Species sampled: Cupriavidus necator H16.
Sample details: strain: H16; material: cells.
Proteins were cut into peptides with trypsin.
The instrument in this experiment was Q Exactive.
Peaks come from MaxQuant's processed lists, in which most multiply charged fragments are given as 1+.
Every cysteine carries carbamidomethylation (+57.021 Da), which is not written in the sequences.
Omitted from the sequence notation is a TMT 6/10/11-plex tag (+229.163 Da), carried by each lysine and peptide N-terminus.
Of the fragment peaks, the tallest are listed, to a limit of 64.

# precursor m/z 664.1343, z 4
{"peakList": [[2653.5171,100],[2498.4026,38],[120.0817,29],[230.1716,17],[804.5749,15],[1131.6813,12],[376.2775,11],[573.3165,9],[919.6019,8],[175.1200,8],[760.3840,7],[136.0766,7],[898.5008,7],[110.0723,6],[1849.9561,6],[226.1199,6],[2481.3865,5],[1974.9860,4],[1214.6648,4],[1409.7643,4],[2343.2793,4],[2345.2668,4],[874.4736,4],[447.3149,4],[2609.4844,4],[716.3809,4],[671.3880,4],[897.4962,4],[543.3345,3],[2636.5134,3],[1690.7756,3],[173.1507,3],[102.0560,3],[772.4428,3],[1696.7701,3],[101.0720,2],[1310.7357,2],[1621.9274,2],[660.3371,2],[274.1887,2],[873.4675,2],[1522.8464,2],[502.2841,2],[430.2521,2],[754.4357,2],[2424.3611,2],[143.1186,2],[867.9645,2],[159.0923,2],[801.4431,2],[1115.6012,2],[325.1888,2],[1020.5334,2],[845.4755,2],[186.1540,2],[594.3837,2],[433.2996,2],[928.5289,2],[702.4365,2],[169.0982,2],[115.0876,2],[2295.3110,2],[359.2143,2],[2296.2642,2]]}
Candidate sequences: unknown